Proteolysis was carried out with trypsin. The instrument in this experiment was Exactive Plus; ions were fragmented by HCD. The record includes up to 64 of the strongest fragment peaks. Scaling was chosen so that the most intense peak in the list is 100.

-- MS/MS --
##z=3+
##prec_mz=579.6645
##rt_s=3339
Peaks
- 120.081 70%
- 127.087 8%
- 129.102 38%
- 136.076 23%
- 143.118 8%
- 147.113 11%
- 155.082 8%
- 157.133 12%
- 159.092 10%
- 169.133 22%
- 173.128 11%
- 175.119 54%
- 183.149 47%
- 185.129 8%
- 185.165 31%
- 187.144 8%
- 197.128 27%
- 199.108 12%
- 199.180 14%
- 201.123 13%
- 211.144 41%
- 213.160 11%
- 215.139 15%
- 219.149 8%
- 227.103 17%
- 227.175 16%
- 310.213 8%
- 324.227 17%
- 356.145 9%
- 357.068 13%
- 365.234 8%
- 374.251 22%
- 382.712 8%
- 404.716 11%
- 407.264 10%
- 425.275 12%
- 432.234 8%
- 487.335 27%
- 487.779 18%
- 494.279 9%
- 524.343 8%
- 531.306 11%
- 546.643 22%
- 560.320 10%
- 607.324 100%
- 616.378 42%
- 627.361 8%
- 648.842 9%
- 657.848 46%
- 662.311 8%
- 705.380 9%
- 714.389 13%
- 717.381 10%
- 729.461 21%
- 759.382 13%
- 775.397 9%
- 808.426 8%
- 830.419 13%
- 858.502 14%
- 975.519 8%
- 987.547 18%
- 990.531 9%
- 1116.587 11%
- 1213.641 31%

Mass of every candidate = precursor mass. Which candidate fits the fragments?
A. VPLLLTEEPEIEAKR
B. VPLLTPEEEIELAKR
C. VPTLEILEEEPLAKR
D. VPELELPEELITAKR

B
In terms of matched b and y ions, the counts are 7 for A, 17 for B, 4 for C and 3 for D.

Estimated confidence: 0.99
Annotated peaks: 157.133 = internal-LA-CO; 169.133 = a(2); 175.119 = y(1); 183.149 = internal-PL-CO; 185.129 = internal-LA; 187.144 = internal-LT-CO; 197.128 = b(2); 199.108 = internal-TP; 199.180 = internal-LL-CO; 211.144 = internal-PL; 215.139 = internal-LT; 227.103 = internal-PE; 227.175 = internal-LL; 310.213 = b(3); 324.227 = internal-PLL; 356.145 = internal-PEE; 365.234 = y(6) 2+; 374.251 = y(3); 425.275 = internal-PLLT; 487.335 = y(4); 494.279 = y(8) 2+; 524.343 = b(5); 546.643 = y(14) 3+; 607.324 = y(10) 2+; 616.378 = y(5); 648.842 = y(11)-H2O 2+; 657.848 = y(11) 2+; 705.380 = y(12)-H2O 2+; 714.389 = y(12) 2+; 729.461 = y(6); 858.502 = y(7); 987.547 = y(8); 1116.587 = y(9); 1213.641 = y(10)